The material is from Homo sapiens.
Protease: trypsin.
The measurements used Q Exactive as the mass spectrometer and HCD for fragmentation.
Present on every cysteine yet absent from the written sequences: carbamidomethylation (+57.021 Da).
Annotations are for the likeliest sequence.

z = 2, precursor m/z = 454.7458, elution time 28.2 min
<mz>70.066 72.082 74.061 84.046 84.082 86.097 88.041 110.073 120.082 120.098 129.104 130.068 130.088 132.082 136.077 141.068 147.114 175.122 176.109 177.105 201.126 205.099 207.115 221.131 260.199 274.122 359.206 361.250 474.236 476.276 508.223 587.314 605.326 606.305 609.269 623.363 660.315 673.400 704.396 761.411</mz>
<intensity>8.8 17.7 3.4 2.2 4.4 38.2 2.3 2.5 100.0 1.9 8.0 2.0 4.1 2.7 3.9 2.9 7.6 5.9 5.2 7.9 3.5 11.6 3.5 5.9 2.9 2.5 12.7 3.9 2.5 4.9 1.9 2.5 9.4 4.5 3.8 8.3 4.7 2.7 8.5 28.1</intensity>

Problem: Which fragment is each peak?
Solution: y1 = 147.114, y2 = 260.199, y3 = 361.250, y4 = 476.276, y5 = 605.326, y6 = 704.396, y7 = 761.411, b2 = 205.099, y1-H2O = 129.104, y1-NH3 = 130.088, y5-H2O = 587.314, a2 = 177.105, imm. V = 72.082, imm. T = 74.061, imm. E-H2O = 84.046, imm. K-NH3 = 84.082, imm. L/I = 86.097, imm. D = 88.041, imm. F = 120.082

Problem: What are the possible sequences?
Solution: FGVEDTLK
Confidence: 0.99

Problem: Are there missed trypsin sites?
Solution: Missed cleavages: none.

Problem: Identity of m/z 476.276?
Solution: m/z 476.276 is y4: the last 4 residues (DTLK), charge 1+.

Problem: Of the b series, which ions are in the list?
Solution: b2.

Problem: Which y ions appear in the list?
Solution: y1, y2, y3, y4, y5, y6 and y7.